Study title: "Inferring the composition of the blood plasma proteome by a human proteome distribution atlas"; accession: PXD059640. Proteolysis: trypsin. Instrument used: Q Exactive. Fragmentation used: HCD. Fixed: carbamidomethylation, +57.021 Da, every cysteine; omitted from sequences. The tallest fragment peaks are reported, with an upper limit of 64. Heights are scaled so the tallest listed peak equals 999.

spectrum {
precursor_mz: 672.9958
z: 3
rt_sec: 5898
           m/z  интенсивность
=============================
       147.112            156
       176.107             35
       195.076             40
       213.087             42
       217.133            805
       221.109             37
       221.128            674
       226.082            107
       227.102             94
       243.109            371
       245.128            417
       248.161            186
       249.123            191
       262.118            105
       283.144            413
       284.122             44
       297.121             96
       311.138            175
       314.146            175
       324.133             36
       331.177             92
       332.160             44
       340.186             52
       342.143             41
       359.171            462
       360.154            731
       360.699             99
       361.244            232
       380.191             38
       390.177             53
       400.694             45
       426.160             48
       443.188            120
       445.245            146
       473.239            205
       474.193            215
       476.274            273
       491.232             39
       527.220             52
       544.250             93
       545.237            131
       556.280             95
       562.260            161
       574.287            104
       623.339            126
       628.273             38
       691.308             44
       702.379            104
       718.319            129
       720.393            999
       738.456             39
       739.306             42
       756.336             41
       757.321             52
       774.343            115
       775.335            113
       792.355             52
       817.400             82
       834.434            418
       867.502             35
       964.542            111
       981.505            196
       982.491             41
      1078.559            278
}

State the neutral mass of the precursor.
It is 2015.966 Da, since (m/z − 1.00728) × 3 gives that value.

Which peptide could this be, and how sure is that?
TFNQAETFPFNPFDLTK - high

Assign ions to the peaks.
{"147.11": "y1", "248.16": "y2", "361.24": "y3", "476.27": "y4", "623.34": "y5", "720.39": "y6", "360.70": "y6++", "834.43": "y7", "981.51": "y8", "1078.56": "y9", "249.12": "b2", "562.26": "b5", "691.31": "b6", "792.36": "b7", "702.38": "y6-H2O", "817.40": "y7-NH3", "474.19": "b4-NH3", "544.25": "b5-H2O", "545.24": "b5-NH3", "774.34": "b7-H2O", "775.34": "b7-NH3", "221.13": "a2", "217.13": "int FP-CO", "243.11": "int NQ", "245.13": "int FP", "262.12": "int FN", "314.15": "int NQA", "359.17": "int PFN", "360.15": "int PFD", "390.18": "int FNQ", "443.19": "int NQAE", "473.24": "int PFDL", "574.29": "int PFDLT", "718.32": "int PFNPFD"}

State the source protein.
Catalase (CAT, P04040), residues 285 to 301.

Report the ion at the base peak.
The peak at m/z 720.393 is the ion y6, which here means the last 6 residues (PFDLTK), charge 1+.

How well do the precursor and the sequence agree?
Using the theoretical m/z of 672.9949, one obtains an error of +1.3 ppm.